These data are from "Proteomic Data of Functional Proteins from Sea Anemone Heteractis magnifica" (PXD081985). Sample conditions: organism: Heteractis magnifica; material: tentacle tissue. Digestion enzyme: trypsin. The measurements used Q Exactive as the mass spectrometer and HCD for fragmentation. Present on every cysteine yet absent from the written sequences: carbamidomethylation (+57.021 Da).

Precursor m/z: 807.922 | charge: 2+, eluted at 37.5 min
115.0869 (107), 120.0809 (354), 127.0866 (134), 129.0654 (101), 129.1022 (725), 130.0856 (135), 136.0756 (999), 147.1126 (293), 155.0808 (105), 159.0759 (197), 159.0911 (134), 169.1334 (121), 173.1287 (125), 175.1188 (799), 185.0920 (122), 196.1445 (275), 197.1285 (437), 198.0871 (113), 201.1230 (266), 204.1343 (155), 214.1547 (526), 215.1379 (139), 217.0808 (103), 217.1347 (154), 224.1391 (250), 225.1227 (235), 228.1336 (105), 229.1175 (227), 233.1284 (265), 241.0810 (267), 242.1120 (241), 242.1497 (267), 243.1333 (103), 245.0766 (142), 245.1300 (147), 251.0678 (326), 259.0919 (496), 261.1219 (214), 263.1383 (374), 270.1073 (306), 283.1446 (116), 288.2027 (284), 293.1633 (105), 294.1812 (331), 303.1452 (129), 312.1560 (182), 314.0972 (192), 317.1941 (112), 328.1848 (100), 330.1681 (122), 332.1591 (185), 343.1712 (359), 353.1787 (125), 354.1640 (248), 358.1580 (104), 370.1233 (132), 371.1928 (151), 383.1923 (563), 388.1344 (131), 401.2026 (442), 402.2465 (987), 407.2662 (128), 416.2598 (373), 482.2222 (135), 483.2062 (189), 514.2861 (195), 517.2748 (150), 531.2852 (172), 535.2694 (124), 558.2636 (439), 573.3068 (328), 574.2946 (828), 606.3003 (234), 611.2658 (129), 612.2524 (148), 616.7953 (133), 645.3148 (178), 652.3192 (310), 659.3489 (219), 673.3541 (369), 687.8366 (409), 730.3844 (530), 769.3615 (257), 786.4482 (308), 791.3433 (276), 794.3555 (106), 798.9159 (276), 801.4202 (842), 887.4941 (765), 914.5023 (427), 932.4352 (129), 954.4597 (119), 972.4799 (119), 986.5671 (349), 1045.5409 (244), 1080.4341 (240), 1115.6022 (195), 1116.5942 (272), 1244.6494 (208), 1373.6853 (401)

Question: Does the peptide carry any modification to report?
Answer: Reportable modification: yes; deamidation on N11.

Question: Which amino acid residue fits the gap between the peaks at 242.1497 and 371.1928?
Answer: The peaks are 129.0431 apart, matching glutamate (E) with residue mass 129.0426.

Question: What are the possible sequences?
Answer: QLEEEVTLVGN(deam)NLR
Confidence: fairly high, 95%

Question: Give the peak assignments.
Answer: 402.2465 y3; 574.2946 y5; 175.1188 y1; 887.4941 y8; 214.1547 a2; 1373.6853 y12; 986.5671 y9; 786.4482 y7; 288.2027 y2; 798.9159 prec-H2O²⁺; 242.1497 b2; 224.1391 b2-H2O; 354.1640 b3-NH3; 225.1227 b2-NH3; 1244.6494 y11; 1115.6022 y10; 483.2062 b4-NH3; 312.1560 internal EVT-H2O; 371.1928 b3; 517.2748 y4; 612.2524 b5-NH3; 482.2222 b4-H2O; 370.1233 internal EEE-H2O; 388.1344 internal EEE; 611.2658 b5-H2O; 353.1787 b3-H2O; 330.1681 internal EVT; 358.1580 internal EEV

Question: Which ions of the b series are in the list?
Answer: b2 and b3.